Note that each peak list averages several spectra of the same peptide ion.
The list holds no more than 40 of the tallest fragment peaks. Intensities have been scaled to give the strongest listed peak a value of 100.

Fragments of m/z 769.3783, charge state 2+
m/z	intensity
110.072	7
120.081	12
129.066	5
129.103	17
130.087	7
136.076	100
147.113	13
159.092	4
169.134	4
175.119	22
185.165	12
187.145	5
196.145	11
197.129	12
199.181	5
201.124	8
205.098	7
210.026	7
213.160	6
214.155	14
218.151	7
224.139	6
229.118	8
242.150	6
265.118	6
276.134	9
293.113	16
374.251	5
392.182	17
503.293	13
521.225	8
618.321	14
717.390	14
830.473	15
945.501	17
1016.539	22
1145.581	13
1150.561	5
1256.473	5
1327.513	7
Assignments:
136.076: imm(Y)
175.119: y1
185.165: internal LV-CO
201.124: b2
213.160: internal LV
229.118: internal DL
374.251: y3
503.293: y4
618.321: y5
717.390: y6
830.473: y7
945.501: y8
1016.539: y9
1145.581: y10
Rank 1: SLY[+28.9902]EADLVDEAKR
Confidence: very strong, 99%
Modified residues: nitrosylation on Y3
From protein: Phosphoglycerate kinase (pgk, P0A799)
Location: 232-244
Taxon: Escherichia coli
Order taken from the database: S1-L2, A11-K12

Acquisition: The sample under study is from Escherichia coli. Fragmentation type: HCD.